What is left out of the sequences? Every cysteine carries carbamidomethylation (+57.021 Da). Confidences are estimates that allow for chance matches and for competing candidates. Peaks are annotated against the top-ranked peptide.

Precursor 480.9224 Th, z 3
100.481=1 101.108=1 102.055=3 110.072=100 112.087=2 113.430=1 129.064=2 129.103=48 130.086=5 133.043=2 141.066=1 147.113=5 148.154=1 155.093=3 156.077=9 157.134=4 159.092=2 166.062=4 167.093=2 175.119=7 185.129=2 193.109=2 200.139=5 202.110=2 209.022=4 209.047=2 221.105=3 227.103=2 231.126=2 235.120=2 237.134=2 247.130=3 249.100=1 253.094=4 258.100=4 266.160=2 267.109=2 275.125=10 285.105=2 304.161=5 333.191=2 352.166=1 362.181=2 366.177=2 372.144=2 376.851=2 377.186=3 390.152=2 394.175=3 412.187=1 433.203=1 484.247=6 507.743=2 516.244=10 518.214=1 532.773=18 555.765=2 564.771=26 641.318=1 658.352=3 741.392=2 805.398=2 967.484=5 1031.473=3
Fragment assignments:
y_1 +R: 175.119
y_2 +E: 304.161
y_3 +E: 433.203
y_5 +PK: 658.352
y_6 +M[Oxidation]: 805.398
y_8 +PE: 1031.473
y_8 2+: 516.244
y_9 2+ +P: 564.771
y_9 3+: 376.851
b_2 +IA: 185.129
y_5-NH3: 641.318
y_6-CH4SO: 741.392
y_8-CH4SO: 967.484
y_8-CH4SO 2+: 484.247
y_9-CH4SO 2+: 532.773
y_9-H2O 2+: 555.765
a_2: 157.134
immonium K: 101.108
immonium E: 102.055
immonium R-NH3: 112.087
First choice: IAKPPEM[Oxidation]PKEER
Estimated probability: 99%
Elemental formula: C62H105N17O20S
Precursor mass error: +0.8 ppm
Intensity explained: 29%
Backbone bonds with an ion: 8 of 11
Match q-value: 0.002
Organism: Trichuris suis
Neutral mass: 1439.745 Da

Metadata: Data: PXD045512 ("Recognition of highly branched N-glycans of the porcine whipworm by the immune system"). Taxonomy: Trichuris suis. The proteins underwent trypsin digestion. The instrument was Q Exactive.